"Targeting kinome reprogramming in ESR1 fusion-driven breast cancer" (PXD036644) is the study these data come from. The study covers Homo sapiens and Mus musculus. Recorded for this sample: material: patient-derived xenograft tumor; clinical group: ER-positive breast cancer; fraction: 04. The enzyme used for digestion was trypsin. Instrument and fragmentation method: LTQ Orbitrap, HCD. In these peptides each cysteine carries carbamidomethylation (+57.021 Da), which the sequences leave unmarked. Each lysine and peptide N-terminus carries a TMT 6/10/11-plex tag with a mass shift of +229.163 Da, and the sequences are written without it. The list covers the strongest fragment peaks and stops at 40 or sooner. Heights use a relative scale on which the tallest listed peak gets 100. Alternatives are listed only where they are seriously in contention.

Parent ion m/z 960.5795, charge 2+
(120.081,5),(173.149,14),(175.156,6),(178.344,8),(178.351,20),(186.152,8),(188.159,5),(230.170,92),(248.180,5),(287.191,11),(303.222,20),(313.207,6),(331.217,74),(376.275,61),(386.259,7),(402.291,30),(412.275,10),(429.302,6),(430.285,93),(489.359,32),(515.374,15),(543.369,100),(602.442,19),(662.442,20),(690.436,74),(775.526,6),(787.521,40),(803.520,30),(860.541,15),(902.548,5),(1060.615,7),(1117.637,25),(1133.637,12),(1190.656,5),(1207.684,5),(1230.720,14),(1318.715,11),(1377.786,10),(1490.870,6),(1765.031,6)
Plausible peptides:
  TVLFLGTGDGQLLK (confidence 99%)
Chemical formula: C83[13C]8H152N18[15N]2O24
Matched intensity: 88%
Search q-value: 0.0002
Residues the ladder does not order: T7-G8
Assignments: [(120.08, "F immonium"), (230.17, "cleaved tag"), (303.22, "a1"), (331.22, "b1"), (376.28, "y1"), (402.29, "a2"), (412.28, "b2-H2O"), (430.29, "b2"), (489.36, "y2"), (515.37, "a3"), (543.37, "b3"), (602.44, "y3"), (662.44, "a4"), (690.44, "b4"), (775.53, "a5"), (787.52, "y5"), (803.52, "b5"), (860.54, "b6"), (902.55, "y6"), (1060.62, "y8"), (1117.64, "y9"), (1133.64, "b9"), (1190.66, "b10"), (1230.72, "y10"), (1318.72, "b11"), (1377.79, "y11"), (1490.87, "y12")]